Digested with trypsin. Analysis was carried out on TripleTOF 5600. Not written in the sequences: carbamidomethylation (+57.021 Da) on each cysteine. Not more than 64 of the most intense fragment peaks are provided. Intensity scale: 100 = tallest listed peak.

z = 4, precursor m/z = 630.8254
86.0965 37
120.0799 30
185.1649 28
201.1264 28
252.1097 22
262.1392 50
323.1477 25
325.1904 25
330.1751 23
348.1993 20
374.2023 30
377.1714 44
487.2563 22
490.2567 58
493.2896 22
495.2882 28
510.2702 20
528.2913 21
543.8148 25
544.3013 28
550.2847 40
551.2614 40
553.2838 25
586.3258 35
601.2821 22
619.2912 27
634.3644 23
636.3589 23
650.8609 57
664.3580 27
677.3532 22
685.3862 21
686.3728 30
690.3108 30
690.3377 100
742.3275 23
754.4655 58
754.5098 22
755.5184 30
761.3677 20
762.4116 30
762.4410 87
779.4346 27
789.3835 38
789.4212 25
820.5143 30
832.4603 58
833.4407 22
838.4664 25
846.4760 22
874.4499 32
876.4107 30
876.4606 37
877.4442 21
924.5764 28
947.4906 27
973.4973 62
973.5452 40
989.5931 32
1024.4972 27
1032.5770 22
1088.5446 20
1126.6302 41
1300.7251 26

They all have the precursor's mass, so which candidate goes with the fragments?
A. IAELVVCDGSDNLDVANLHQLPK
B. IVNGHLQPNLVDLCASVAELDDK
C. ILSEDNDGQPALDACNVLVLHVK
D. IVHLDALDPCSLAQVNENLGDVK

Selected: B, IVNGHLQPNLVDLCASVAELDDK.

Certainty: 0.99
Marked peaks: 690.3377 is y6, 490.2567 is y4, 650.8609 is b12^2+, 262.1392 is y2, 377.1714 is y3, 789.3835 is y7, 86.0965 is Imm-L/I, 762.4116 is b7, 185.1649 is a2, 619.2912 is y5, 1300.7251 is b12, 543.8148 is b10^2+, 325.1904 is PNL internal, 634.3644 is b6, 487.2563 is b9^2+, 601.2821 is y5-18, 1088.5446 is y20-18^2+